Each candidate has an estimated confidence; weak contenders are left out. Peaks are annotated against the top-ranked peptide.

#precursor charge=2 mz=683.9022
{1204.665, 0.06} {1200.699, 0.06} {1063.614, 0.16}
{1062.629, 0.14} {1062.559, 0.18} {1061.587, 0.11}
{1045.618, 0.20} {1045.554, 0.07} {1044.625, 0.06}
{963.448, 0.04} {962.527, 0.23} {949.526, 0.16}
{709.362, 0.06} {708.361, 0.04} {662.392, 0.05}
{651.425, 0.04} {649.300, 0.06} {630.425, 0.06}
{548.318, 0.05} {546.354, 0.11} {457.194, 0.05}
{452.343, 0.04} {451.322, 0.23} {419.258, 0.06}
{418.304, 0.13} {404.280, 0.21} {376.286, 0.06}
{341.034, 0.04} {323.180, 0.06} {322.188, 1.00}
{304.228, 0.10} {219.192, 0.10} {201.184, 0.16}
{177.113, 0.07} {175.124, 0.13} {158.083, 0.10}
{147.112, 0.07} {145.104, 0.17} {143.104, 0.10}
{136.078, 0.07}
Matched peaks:
322.188 y(2)
1045.618 b(7)
949.526 y(8)
418.304 b(1)
546.354 b(2)
708.361 y(6)
Proposed peptides:
- [iTRAQ8plex]-LQLSLADFR (0.90)
Theoretical neutral mass: 1365.7923 Da
Error: -1.8 ppm
Explained intensity: 34%
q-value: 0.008
Neutral mass: 1365.790 Da

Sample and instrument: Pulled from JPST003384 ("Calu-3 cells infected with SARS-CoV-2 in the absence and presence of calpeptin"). Sample origin: Homo sapiens. The study examines how the proteome of the human lung adenocarcinoma cell line Calu-3 changes on SARS-CoV-2 infection. Infection was done with and without calpeptin, a cysteine protease inhibitor that acts on the viral protease Mpro and on host cathepsin L and calpain. Each sample was fractionated, apparently by cation exchange, and the fractions were analysed by LC-MS/MS. Conditions of this sample: strain: Calu-3; material: cells. The peptides result from digestion with trypsin. Note that the instrument was TripleTOF 5600.